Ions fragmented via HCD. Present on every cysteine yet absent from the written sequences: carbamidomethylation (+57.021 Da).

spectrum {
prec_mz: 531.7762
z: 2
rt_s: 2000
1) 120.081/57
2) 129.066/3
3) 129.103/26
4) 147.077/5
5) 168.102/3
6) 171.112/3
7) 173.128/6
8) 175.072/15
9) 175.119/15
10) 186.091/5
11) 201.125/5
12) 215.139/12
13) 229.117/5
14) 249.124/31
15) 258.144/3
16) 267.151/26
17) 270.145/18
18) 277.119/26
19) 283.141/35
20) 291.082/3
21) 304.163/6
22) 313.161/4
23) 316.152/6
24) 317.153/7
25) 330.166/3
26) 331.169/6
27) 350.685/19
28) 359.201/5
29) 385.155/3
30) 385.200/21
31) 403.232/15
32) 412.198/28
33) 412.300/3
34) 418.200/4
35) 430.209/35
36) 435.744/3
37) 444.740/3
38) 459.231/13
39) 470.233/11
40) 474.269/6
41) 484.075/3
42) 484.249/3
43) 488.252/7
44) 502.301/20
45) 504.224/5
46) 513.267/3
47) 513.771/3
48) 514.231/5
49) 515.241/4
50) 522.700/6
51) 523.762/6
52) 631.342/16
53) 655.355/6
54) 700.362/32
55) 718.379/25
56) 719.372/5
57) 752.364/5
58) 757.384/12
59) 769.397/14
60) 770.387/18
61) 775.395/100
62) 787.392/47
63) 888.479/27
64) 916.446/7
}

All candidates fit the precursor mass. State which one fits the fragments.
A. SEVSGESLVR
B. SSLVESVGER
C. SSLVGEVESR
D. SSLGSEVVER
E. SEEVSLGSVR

D, which is SSLGSEVVER. The counts of b and y ions that match are 3 for A, 7 for B, 6 for C, 10 for D and 2 for E.

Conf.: 99%
Peak identities: y7 at 775.395 | y6-H2O at 700.362 | y8 at 888.479 | y6 at 718.379 | y4 at 502.301 | y6-H2O^2 at 350.685 | b3-H2O at 270.145 | y5 at 631.342 | y1 at 175.119 | b2 at 175.072 | y3 at 403.232 | y7-H2O at 757.384 | int SEV at 316.152 | y2 at 304.163 | a2 at 147.077 | y8^2 at 444.740 | y8-H2O^2 at 435.744 | int SLG at 258.144